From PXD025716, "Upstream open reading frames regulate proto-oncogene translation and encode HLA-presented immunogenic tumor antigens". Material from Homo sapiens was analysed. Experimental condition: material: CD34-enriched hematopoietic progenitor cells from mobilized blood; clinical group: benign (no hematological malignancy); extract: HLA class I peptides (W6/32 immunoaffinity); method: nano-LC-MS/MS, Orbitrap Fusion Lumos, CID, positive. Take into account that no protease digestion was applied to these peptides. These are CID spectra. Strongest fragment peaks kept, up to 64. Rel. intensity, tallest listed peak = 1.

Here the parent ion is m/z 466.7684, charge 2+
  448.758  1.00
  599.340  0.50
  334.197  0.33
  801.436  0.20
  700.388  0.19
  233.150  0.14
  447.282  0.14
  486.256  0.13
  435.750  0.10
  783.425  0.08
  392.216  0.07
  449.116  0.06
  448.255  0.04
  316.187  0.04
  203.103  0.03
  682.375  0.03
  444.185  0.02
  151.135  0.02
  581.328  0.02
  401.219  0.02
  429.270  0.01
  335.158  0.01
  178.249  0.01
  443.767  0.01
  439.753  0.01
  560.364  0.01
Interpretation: ELKDLTTL - 50%; or SPSTLLTTL - 25%; or EKLDITTL - 5%
The evidence is split between these peptides.
Marked peaks for the leading candidate: y(2) at 233.150, y(3) at 334.197, y(4) at 447.282, b(4) at 486.256, b(5) at 599.340, b(6) at 700.388, b(7) at 801.436, b(7)++ at 401.219, y(3)-H2O at 316.187, y(4)-H2O at 429.270, b(5)-H2O at 581.328, b(6)-H2O at 682.375, b(7)-H2O at 783.425, b(7)-H2O++ at 392.216, internal TT at 203.103